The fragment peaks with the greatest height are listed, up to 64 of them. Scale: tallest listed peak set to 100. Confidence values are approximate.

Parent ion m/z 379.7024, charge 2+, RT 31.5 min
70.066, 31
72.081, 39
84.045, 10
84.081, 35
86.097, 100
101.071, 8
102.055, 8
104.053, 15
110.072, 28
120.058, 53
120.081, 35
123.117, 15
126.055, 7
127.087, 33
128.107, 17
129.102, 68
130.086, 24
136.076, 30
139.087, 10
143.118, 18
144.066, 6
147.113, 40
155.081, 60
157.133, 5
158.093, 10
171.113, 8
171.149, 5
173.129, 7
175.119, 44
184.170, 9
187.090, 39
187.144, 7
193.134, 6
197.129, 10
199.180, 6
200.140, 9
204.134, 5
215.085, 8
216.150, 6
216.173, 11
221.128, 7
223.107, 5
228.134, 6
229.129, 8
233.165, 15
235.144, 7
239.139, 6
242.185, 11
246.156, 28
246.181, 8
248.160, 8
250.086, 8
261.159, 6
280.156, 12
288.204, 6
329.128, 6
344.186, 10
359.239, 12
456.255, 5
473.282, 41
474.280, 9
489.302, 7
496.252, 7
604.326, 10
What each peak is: 70.07 a(1); 86.10 imm L/I; 104.05 imm M; 127.09 a(2); 155.08 b(2); 158.09 y(1)-NH3; 175.12 y(1); 229.13 y(2)-NH3; 246.16 y(2); 359.24 y(3); 456.26 y(4)-NH3; 473.28 y(4); 604.33 y(5)
Candidate peptides:
1. [Delta:H(2)C(2)]-AGMNIAR - 85%
2. none of these - 15%
Bond coverage: 5 of 6; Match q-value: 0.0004; Source protein: Pyruvate kinase PKLR (Pklr, P53657); Location: 110-116; Observed mass: 757.390 Da

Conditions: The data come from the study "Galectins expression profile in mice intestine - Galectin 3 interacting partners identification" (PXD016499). The sample was sourced from Mus musculus. Protease for the digest: trypsin. The method of fragmentation was HCD.